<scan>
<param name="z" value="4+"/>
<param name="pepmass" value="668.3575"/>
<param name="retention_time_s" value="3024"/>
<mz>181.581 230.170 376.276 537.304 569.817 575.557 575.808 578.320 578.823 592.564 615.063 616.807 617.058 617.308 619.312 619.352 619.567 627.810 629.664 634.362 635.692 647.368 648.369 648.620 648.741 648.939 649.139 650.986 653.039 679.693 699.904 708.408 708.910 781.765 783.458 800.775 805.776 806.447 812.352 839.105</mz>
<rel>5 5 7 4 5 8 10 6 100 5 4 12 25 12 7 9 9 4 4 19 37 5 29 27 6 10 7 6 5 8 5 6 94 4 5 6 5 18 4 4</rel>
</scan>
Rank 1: [+229.1629]-EENK[+229.1629]NT[+79.9663]PNK[+229.1629]VDEEK[+229.1629] (fairly confident, 85%)
Chemical formula: C100[13C]16H193N24[15N]4O40P
Theoretical neutral mass: 2669.4085 Da
Precursor mass error: -2.8 ppm
Matched intensity: 45%
Backbone bonds with an ion: 4 of 13
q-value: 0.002
Source protein: Erythrocyte membrane protein pfemp3 (PF3D7_1133200, Q8II32)
Protein positions: 206-219
Species: Plasmodium falciparum
Order not shown by the fragments: E1-N5, P7-D11
What each peak is: {"230.17": "tag ion", "376.28": "y1", "537.30": "b5^2", "578.82": "b6-H3PO4^2", "627.81": "b6^2", "634.36": "y3", "679.69": "b11^3", "699.90": "y8-H2O^2", "708.91": "y8^2", "783.46": "internal PNK[+229.1629]VD"}

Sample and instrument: This one is from Plasmodium falciparum 3D7. Protease for the digest: trypsin. Instrument = Orbitrap Eclipse; fragmentation = CID.